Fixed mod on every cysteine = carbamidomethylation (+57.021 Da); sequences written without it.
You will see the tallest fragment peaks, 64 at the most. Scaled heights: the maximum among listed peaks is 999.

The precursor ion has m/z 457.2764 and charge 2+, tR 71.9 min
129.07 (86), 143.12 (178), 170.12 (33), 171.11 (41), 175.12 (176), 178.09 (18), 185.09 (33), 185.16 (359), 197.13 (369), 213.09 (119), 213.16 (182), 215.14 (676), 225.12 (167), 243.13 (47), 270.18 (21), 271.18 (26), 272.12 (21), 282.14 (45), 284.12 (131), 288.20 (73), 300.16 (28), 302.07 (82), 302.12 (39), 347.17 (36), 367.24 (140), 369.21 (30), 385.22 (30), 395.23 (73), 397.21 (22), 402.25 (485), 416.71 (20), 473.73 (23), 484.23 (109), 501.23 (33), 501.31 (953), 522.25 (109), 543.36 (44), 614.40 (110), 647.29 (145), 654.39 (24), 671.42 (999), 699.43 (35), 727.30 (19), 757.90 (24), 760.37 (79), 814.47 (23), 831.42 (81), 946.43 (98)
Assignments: 671.42 [y6] | 501.31 [y4] | 215.14 [a2] | 402.25 [y3] | 143.12 [internal-IG-CO] | 175.12 [y1] | 225.12 [b2-H2O] | 614.40 [y5] | 288.20 [y2] | 395.23 [b4-H2O] | 243.13 [b2] | 282.14 [b3-H2O] | 171.11 [internal-IG] | 385.22 [y3-NH3] | 300.16 [b3] | 271.18 [y2-NH3] | 654.39 [y6-NH3] | 270.18 [internal-GLV]
Possible sequences:
* EIGLVNIR	secure
Monoisotopic mass: 912.5393 Da | Explained intensity: 62% | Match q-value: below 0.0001 | Protein match: Peptidase T (pepT, A0A3Q8CYM1) | Measured neutral mass: 912.538 Da
Another precursor seems to contribute: VILPDALYHGDR (3+), giving 213.16 [b2] | 347.17 [y3] | 484.23 [y4] | 647.29 [y5] | 760.37 [y6] | 831.42 [y7] | 946.43 [y8]

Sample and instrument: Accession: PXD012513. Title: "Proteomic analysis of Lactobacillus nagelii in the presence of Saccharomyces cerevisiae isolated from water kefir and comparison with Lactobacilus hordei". Conditions of this sample: organism: Liquorilactobacillus hordei; strain: TMW 1.1822; material: whole culture cells; treatment: none (single culture); time: 10 hour; medium: water kefir medium. Enzymatic digestion was performed using trypsin. Tandem mass spectra were obtained on Q Exactive HF by means of HCD fragmentation.